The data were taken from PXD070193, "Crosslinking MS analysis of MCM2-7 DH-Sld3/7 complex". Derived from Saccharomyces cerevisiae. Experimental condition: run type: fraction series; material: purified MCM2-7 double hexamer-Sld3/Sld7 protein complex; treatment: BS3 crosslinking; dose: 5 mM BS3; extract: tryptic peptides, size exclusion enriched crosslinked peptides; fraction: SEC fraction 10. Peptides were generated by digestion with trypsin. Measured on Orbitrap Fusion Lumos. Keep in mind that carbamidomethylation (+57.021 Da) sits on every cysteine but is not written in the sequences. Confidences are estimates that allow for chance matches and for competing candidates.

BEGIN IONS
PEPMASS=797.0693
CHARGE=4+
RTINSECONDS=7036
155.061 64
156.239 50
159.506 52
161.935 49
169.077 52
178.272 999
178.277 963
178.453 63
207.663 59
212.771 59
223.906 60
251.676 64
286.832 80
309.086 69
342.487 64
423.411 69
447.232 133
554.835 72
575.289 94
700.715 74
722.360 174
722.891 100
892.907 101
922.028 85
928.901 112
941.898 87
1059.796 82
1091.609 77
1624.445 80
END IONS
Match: no confident match
Measured neutral mass: 3184.248 Da